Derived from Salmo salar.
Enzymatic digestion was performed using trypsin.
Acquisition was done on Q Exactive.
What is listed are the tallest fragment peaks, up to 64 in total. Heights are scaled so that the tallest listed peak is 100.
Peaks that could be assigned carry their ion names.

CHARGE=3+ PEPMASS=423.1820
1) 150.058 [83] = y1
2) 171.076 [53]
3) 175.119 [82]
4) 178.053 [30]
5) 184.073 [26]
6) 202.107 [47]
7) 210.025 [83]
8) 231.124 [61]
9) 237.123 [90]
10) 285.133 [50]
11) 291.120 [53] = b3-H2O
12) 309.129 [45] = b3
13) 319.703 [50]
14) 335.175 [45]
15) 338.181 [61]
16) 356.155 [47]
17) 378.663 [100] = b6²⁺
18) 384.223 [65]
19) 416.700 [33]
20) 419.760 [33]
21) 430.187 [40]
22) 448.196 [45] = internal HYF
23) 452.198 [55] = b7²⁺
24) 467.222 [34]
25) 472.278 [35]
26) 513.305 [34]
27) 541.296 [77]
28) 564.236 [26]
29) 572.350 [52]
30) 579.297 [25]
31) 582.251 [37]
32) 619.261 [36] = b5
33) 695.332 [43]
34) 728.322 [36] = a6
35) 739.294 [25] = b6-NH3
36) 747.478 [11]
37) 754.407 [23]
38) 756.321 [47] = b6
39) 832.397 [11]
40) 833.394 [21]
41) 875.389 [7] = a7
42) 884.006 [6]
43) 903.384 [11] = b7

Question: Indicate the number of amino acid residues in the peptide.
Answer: 10 residues in total.

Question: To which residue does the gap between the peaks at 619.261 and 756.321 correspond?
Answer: Difference 137.060, in line with histidine (H) (residue mass 137.059).

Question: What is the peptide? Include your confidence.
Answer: {"GNHYFHFQSM": "99%"}

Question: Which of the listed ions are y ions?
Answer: y1.

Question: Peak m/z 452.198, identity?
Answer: That's b7²⁺ at m/z 452.198, in other words the first 7 residues (GNHYFHF), charge 2+.